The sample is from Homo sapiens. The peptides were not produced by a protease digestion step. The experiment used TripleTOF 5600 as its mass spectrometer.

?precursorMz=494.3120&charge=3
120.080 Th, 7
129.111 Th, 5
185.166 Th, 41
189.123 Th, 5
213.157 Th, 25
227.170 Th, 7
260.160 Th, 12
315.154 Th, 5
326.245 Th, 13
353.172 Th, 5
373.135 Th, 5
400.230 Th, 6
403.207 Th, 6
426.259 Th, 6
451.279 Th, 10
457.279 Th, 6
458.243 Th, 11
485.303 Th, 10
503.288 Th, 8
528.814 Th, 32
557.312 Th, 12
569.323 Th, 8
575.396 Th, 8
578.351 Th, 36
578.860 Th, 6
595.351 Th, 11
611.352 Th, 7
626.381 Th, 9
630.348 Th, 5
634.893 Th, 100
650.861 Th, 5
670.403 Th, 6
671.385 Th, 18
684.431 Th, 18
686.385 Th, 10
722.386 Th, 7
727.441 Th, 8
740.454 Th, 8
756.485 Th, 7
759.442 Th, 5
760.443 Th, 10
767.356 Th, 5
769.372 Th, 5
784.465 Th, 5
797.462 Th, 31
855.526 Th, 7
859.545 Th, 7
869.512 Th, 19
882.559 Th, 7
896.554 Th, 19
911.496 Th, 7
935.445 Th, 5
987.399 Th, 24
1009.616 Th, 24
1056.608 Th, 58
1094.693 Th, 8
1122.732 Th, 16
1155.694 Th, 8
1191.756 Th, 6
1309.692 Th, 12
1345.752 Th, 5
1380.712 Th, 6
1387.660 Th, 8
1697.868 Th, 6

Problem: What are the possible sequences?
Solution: IVLVGGSTRIPKIQ (confidence 99%)

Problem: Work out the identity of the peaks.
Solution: [(185.166, "a2"), (213.157, "b2"), (260.160, "y2"), (326.245, "b3"), (485.303, "y4"), (528.814, "y10(2+)"), (578.351, "y11(2+)"), (626.381, "b7"), (634.893, "y12(2+)"), (684.431, "y13(2+)"), (727.441, "b8"), (855.526, "y7"), (1056.608, "y10"), (1155.694, "y11")]

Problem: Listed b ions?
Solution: b2, b3, b7 and b8.

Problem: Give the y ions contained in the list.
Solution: y2, y4, y7, y10, y11, y12 and y13.

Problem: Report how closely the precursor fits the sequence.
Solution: The mass error is +0.3 ppm, as the calculated m/z is 494.3118.